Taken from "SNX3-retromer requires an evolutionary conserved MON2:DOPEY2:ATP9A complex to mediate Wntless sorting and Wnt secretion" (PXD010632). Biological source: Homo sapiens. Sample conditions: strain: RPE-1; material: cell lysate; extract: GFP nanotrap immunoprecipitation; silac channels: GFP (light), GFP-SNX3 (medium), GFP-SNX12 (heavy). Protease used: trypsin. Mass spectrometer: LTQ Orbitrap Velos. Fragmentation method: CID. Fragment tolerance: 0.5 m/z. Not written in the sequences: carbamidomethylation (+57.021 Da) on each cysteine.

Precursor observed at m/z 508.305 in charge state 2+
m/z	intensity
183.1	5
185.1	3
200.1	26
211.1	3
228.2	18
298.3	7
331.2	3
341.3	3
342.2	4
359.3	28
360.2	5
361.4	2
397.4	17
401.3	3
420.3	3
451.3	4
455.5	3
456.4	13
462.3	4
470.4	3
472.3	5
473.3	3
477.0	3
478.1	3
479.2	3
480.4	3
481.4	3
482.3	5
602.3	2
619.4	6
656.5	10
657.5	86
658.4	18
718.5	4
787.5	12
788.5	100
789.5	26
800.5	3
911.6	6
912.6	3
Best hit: NLMFLVLR[Label:13C(6)15N(4)] - very strong, 99%
Calculated mass: 1014.5924 Da; Explained intensity: 79%; Backbone bonds with an ion: 6 of 7; Protein: Asparagine--tRNA ligase, cytoplasmic (NARS1, O43776); Species: Homo sapiens; Measured neutral mass: 1014.595 Da
Labelled peaks:
185.1	y1
200.1	a2
211.1	b2-NH3
228.2	b2
298.3	y2
331.2	a3
341.3	b3-H2O
342.2	b3-NH3
359.3	b3
360.2	b3 iso1
397.4	y3
451.3	y7++
602.3	b5-NH3
619.4	b5
657.5	y5
658.4	y5 iso1
718.5	b6
788.5	y6
789.5	y6 iso1